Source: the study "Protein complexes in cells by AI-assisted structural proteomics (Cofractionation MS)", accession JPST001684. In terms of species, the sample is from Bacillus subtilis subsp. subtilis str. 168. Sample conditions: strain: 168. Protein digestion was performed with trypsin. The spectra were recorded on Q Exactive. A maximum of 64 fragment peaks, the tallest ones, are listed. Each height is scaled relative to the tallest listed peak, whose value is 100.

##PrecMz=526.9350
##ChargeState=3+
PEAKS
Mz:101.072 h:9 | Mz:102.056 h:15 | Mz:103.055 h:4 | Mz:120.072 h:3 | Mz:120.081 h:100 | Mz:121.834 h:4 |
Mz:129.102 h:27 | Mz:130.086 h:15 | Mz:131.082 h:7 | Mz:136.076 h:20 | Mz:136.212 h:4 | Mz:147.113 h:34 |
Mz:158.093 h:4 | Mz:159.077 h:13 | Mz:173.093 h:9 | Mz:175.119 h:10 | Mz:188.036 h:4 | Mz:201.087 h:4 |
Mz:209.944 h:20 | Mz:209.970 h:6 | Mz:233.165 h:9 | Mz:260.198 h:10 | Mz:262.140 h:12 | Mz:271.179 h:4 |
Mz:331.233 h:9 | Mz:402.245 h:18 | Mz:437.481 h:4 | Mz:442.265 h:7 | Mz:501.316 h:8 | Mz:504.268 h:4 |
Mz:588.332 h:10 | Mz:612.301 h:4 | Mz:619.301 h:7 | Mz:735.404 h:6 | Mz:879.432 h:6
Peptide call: AEESGIIFIDEIDK
P(correct): 0.90
Modified residues: none
Molecular formula: C70H111N15O26
Precursor mass error: +0.4 ppm
Explained intensity: 53%
Bond coverage: 5 of 13
Species: Bacillus subtilis
Observed mass: 1577.783 Da
Stretches of unproven order: A1-E2, E3-I9, E11-I12
Fragment matches: {"147.11": "y1", "262.14": "y2", "504.27": "y4", "619.30": "y5", "201.09": "b2", "129.10": "y1-H2O", "130.09": "y1-NH3", "173.09": "a2", "102.06": "imm(E)", "120.08": "imm(F)"}